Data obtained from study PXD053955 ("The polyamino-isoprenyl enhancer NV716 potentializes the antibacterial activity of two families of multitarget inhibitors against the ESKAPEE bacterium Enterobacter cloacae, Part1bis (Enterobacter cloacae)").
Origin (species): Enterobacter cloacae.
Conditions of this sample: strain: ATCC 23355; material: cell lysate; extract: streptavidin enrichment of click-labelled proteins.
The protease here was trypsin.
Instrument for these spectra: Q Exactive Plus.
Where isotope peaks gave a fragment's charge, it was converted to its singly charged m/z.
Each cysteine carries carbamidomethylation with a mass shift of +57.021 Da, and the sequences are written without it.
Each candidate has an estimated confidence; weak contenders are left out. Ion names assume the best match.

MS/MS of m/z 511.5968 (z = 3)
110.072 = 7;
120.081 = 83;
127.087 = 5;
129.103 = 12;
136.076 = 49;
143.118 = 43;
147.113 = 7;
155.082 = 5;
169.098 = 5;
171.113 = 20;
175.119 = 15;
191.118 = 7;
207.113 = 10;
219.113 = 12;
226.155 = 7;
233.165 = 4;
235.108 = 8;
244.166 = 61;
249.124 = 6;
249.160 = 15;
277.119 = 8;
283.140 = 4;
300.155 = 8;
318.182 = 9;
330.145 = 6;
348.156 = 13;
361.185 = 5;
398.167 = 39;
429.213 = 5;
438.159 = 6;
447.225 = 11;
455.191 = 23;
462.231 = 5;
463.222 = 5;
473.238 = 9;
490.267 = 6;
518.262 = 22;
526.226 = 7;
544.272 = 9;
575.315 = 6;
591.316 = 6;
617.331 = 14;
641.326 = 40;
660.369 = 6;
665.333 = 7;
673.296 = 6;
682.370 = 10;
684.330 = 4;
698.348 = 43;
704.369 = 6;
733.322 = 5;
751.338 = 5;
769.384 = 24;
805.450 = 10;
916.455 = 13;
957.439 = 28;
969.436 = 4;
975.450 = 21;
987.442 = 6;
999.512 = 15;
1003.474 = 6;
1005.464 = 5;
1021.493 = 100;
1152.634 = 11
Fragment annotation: [(147.113, "y1"), (244.166, "y2"), (473.238, "y4"), (544.272, "y5"), (641.326, "y6"), (698.348, "y7"), (769.384, "y8"), (916.455, "y9"), (171.113, "b2"), (300.155, "b3"), (447.225, "b4"), (518.262, "b5"), (617.331, "b6"), (129.103, "y1-H2O"), (226.155, "y2-H2O"), (429.213, "b4-H2O"), (143.118, "a2"), (490.267, "a5"), (127.087, "internal GP-CO"), (155.082, "internal GP"), (169.098, "internal PA"), (191.118, "internal FA-CO"), (219.113, "internal FA"), (249.124, "internal EF-CO"), (277.119, "internal EF"), (283.140, "internal PAN"), (318.182, "internal FAV"), (330.145, "internal EFA-H2O"), (348.156, "internal EFA"), (398.167, "internal PAND"), (120.081, "immonium F")]
Match: AVEFAVFAGPANDPK (confidence 99%)
Formula: C71H105N17O21
Mass error: +1.0 ppm
Cleavages seen: 12 of 14
Species: Enterobacter cloacae
Neutral mass: 1531.769 Da